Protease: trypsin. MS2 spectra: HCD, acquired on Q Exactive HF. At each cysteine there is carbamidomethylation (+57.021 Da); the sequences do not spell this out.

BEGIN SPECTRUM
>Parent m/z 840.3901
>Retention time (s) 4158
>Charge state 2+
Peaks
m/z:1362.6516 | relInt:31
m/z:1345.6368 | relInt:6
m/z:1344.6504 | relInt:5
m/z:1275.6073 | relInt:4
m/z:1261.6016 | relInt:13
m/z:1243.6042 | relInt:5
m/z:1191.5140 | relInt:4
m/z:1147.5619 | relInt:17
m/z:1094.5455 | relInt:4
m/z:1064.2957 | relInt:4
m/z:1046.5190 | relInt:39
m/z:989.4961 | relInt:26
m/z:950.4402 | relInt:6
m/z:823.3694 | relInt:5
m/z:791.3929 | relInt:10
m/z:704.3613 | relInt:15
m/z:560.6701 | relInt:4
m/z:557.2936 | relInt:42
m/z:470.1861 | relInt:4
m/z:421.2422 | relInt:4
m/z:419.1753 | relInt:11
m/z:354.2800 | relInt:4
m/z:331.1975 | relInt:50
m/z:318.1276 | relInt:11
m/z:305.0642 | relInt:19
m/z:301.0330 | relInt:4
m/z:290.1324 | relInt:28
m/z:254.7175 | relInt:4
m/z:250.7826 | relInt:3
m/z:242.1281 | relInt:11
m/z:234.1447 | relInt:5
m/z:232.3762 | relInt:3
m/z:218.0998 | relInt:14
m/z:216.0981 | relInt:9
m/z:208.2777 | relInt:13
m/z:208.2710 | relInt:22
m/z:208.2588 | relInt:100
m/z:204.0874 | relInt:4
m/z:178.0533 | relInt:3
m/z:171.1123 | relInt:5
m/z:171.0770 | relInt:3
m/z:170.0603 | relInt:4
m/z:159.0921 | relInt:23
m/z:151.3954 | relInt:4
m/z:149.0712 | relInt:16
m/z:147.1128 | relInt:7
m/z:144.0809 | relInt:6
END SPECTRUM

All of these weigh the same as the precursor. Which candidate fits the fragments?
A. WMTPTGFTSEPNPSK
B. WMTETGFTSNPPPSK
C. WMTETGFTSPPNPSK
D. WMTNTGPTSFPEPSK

Answer: D (WMTNTGPTSFPEPSK). The b and y ion matches total 7 for A, 7 for B, 7 for C and 13 for D.

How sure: very strong
Assigned peaks:
m/z 147.1128: y1
m/z 159.0921: immonium W
m/z 216.0981: int TN
m/z 234.1447: y2
m/z 290.1324: a2
m/z 318.1276: b2
m/z 331.1975: y3
m/z 419.1753: b3
m/z 557.2936: y5
m/z 704.3613: y6
m/z 791.3929: y7
m/z 989.4961: y9
m/z 1046.5190: y10
m/z 1147.5619: y11
m/z 1243.6042: y12-H2O
m/z 1261.6016: y12
m/z 1344.6504: y13-H2O
m/z 1345.6368: y13-NH3
m/z 1362.6516: y13